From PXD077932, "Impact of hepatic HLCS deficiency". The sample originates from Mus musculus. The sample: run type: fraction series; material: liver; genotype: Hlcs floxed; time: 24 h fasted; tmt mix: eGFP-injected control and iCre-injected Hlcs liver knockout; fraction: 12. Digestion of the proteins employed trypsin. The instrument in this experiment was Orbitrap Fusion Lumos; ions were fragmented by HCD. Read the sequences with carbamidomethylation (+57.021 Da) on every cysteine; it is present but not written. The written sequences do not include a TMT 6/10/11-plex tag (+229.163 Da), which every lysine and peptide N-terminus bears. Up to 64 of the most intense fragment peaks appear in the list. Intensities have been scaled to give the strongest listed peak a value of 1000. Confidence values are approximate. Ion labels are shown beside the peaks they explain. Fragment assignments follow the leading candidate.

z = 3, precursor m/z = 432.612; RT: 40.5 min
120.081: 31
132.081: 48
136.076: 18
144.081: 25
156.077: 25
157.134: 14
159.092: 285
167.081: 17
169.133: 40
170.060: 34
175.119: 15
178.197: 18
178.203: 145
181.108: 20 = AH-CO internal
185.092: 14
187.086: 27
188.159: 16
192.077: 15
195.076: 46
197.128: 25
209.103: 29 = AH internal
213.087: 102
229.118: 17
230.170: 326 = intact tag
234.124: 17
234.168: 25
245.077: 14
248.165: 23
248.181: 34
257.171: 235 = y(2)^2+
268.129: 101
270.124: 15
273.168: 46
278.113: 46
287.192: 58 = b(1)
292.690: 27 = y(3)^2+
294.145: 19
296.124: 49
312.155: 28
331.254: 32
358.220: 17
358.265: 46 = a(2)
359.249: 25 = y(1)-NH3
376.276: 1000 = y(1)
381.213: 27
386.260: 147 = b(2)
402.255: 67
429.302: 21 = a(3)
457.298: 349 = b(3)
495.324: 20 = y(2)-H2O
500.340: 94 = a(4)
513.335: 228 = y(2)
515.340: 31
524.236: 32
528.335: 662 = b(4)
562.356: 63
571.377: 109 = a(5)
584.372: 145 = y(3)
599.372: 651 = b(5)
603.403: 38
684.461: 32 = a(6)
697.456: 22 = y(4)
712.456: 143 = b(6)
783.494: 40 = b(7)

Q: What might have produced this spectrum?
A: GVAAALAHK
Confidence in the match: 0.99
Other possibilities: none found

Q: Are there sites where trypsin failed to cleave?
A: No missed sites.